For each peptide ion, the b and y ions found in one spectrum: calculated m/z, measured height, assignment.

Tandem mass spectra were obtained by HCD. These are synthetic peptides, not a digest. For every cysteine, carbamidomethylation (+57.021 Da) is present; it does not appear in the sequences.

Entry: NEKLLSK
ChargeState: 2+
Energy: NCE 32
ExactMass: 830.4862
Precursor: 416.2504
data:
  147.1128: 4265  # y1
  234.1448: 7617  # y2
  244.0928: 2064  # b2
  294.7076: 695  # y5++
  347.2289: 4270  # y3
  359.2289: 1000  # y6++
  372.1878: 843  # b3
  460.3130: 5981  # y4
  485.2718: 2477  # b4
  588.4079: 10000  # y5
  598.3559: 1080  # b5
  685.3879: 516  # b6
  717.4505: 5146  # y6

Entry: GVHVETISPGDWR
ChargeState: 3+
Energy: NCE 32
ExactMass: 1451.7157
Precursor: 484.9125
data:
  157.0972: 654  # b2
  175.1190: 679  # y1
  261.6372: 31  # b5++
  294.1561: 2455  # b3
  312.1610: 310  # b6++
  315.6534: 7534  # y5++
  359.1694: 928  # y6++
  361.1983: 10000  # y2
  368.7030: 70  # b7++
  393.2245: 1315  # b4
  412.2191: 374  # b8++
  476.2252: 536  # y3
  522.2671: 1528  # b5
  533.2466: 3674  # y4
  623.3148: 3499  # b6
  630.2994: 7378  # y5
  639.8093: 35  # b12++
  717.3315: 2408  # y6
  736.3988: 750  # b7
  823.4308: 401  # b8
  830.4155: 71  # y7

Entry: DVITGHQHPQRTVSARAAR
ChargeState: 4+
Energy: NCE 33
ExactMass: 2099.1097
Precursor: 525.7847
data:
  175.1190: 266  # y1
  215.1026: 1520  # b2
  272.6693: 42  # y5++
  328.1867: 328  # b3
  404.9022: 376  # y11+++
  429.2344: 153  # b4
  450.5885: 374  # y12+++
  493.2747: 739  # y13+++
  538.9610: 1573  # y14+++
  557.9681: 4314  # y15+++
  591.6507: 10000  # y16+++
  595.3152: 212  # b16+++
  606.8496: 585  # y11++
  629.3454: 6035  # y17+++
  675.3791: 282  # y12++
  739.4084: 257  # y13++
  751.3734: 74  # b7
  836.4485: 128  # y15++

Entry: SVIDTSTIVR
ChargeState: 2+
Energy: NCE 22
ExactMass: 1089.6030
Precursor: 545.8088
data:
  175.1190: 557  # y1
  187.1077: 9092  # b2
  274.1874: 575  # y2
  300.1918: 2191  # b3
  338.7030: 91  # y6++
  387.2714: 400  # y3
  415.2187: 870  # b4
  452.7585: 5903  # y8++
  488.3191: 943  # y4
  502.2928: 253  # y9++
  516.2664: 630  # b5
  575.3511: 2189  # y5
  603.2985: 132  # b6
  676.3988: 3218  # y6
  704.3461: 48  # b7
  791.4258: 7388  # y7
  817.4302: 64  # b8
  904.5098: 10000  # y8
  916.4986: 77  # b9